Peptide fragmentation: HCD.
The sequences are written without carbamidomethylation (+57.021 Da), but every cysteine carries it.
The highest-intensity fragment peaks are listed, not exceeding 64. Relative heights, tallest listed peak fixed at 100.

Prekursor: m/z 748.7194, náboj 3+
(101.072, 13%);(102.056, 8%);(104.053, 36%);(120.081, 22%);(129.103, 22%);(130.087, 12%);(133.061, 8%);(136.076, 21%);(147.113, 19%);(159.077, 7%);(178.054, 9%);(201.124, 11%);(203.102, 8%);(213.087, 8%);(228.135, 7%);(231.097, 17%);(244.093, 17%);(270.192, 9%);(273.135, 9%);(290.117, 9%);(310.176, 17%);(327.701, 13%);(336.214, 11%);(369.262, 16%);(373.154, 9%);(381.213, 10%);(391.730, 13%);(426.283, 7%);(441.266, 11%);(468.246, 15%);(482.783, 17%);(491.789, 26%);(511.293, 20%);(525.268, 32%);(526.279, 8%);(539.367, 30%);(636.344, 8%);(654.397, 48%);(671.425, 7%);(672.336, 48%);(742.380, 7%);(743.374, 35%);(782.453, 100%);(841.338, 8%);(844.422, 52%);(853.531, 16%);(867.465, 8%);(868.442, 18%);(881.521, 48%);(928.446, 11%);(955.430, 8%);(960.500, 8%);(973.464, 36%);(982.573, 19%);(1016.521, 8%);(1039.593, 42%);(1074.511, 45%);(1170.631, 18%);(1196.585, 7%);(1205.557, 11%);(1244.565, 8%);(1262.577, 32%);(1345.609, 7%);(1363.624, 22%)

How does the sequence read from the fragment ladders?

The neutral mass is 2243.136 Da for the 3+ precursor at m/z 748.7194.

Start at 19.018 (water plus a proton) and follow the y series from the C-terminus:
y1 147.113: +128.095 = K
y2 310.176: +163.063 = Y
y3 381.213: +71.037 = A
y4 468.246: +87.033 = S
y5 525.268: +57.022 = G
y6 672.336: +147.068 = F
y7 743.374: +71.038 = A
y8 844.422: +101.048 = T
y9 973.464: +129.042 = E
y10 1074.511: +101.047 = T
y11 1205.557: +131.046 = M
y12 1262.577: +57.020 = G
y13 1363.624: +101.047 = T
What is left from the last y ion to MH+: 880.52 = an open gap

b fragments, read from the N-terminus, starting with one proton (1.007):
b2 270.192: +269.185 = maybe L/I + R; order not shown
b3 369.262: +99.070 = V
b4 426.283: +57.021 = G
b5 539.367: +113.084 = L/I
b6 654.397: +115.030 = D
b7 782.453: +128.056 = Q
b8 881.521: +99.068 = V
b9 982.573: +101.052 = T
b10 1039.593: +57.020 = G
b11 1170.631: +131.038 = M

These singly charged ions give only part of the sequence: <269.185>VGLDQVTGMTETAFGSAYK. Read L as L or I.

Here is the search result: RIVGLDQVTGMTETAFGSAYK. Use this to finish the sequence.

RI accounts for the 269.185 gap (calc. 269.185).
Calculated mass 2243.126 Da; observed 2243.136 Da.

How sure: 0.99
Assignments: y(1) = 147.113 | y(2) = 310.176 | y(3) = 381.213 | y(4) = 468.246 | y(5) = 525.268 | y(6) = 672.336 | y(7) = 743.374 | y(8) = 844.422 | y(9) = 973.464 | y(10) = 1074.511 | y(11) = 1205.557 | y(12) = 1262.577 | y(13) = 1363.624 | b(2) = 270.192 | b(3) = 369.262 | b(4) = 426.283 | b(5) = 539.367 | b(6) = 654.397 | b(6)^2 = 327.701 | b(7) = 782.453 | b(7)^2 = 391.730 | b(8) = 881.521 | b(8)^2 = 441.266 | b(9) = 982.573 | b(9)^2 = 491.789 | b(10) = 1039.593 | b(11) = 1170.631 | b(12)^2 = 636.344 | y(1)-H2O = 129.103 | y(1)-NH3 = 130.087 | y(12)-H2O = 1244.565 | y(13)-H2O = 1345.609 | b(9)-H2O^2 = 482.783 | b(10)-H2O^2 = 511.293 | b(14)-H2O^2 = 742.380 | a(8) = 853.531 | int(TG) = 159.077 | int(VT) = 201.124 | int(TE-CO) = 203.102 | int(TE-H2O) = 213.087 | int(QV) = 228.135 | int(TE) = 231.097 | int(DQ) = 244.093 | int(TGM) = 290.117 | Imm-Q = 101.072 | Imm-E = 102.056 | Imm-M = 104.053 | Imm-F = 120.081 | Imm-Y = 136.076